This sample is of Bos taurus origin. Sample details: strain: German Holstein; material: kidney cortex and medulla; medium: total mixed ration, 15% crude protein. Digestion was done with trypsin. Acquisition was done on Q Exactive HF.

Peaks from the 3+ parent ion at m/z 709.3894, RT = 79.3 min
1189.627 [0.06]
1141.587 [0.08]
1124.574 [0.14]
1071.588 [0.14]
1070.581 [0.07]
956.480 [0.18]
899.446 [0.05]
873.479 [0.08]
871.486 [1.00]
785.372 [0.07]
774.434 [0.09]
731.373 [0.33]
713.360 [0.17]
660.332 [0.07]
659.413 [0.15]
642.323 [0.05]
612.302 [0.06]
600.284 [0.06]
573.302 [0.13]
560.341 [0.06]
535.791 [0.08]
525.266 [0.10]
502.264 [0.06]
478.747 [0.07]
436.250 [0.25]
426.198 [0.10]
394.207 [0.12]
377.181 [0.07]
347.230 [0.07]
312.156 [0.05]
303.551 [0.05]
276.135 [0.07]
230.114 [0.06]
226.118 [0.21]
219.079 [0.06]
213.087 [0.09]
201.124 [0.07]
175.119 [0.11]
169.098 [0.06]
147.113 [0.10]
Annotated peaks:
ion	m/z
y8	871.486
b8	731.373
y8++	436.250
internal-PQ	226.118
b10	956.480
b8-H2O	713.360
y6	659.413
y10	1071.588
b12-H2O	1124.574
b6	573.302
internal-PDVN	426.198
internal-PDVNV	525.266
y1	147.113
y7	774.434
internal-PD	213.087
b7	660.332
y3	347.230
internal-IS	201.124
y5	560.341
internal-PSFGI	502.264
internal-PDVNVS	612.302
b2	169.098
internal-PDV	312.156
b7-H2O	642.323
Assignment: APSFGISAPQVSIPDVNVSLK
Certainty: confident
Could also be: none in contention
Modified residues: none | Calculated mass: 2125.1419 Da | Backbone bonds with an ion: 12 of 20 | From protein: AHNAK nucleoprotein (AHNAK, A0A3Q1NE82) | Location: 4928-4948 | Taxon: Bos taurus | Measured neutral mass: 2125.146 Da | Order not fixed by the main ion series: A1-P2, S3-I6, P9-Q10, S12-I13, N17-V18, S19-L20